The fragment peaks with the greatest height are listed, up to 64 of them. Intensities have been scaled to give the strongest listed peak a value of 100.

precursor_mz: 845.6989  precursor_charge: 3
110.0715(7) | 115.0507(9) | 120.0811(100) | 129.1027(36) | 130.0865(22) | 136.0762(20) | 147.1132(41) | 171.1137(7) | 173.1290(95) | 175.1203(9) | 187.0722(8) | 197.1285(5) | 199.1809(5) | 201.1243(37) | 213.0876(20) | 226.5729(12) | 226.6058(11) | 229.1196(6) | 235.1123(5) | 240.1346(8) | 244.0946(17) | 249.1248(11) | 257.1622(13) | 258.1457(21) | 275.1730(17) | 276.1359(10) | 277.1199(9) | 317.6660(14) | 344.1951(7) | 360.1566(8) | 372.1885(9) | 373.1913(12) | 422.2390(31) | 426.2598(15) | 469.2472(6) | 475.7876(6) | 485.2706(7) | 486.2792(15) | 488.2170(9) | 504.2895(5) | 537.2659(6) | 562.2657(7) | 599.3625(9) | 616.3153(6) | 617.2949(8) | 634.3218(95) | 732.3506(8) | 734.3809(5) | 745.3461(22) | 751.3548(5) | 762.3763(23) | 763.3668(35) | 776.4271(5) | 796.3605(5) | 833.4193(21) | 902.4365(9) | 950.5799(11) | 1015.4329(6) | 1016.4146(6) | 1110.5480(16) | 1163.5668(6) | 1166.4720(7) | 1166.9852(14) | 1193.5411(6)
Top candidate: TVFREEACDDLGGEFCEPDFQK (very high)
Modifications: none; Error: +0.7 ppm; Intensity explained: 76%; Backbone bonds with an ion: 11 of 21; Measured neutral mass: 2534.075 Da
Ions assigned: 120.08: imm(F) | 634.32: y5 | 173.13: a2 | 147.11: y1 | 201.12: b2 | 129.10: y1-H2O | 763.37: y6 | 422.24: y3 | 762.38: b6 | 130.09: y1-NH3 | 745.35: b6-NH3 | 833.42: b7 | 258.15: y2-NH3 | 213.09: int(PD) | 275.17: y2 | 244.09: int(GGE) | 486.28: b4-H2O | 317.67: y5²⁺ | 257.16: y2-H2O | 249.12: int(EF-CO) | 276.14: int(FQ) | 115.05: int(GG) | 488.22: int(PDFQ) | 277.12: int(EF) | 360.16: int(PDF) | 187.07: int(GE) | 617.29: y5-NH3 | 1166.47: b10 | 562.27: int(FREE) | 171.11: int(LG) | 229.12: int(DL) | 537.27: y4 | 1016.41: y18²⁺ | 616.32: b5-NH3 | 734.38: a6 | 504.29: b4

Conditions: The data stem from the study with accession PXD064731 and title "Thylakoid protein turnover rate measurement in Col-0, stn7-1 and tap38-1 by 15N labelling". The specimen is from Arabidopsis thaliana. Sample conditions: strain: Col-0; genotype: wild type; treatment: 15N metabolic labelling. The protease used was trypsin. MS/MS on Orbitrap Exploris 240, fragmentation by HCD.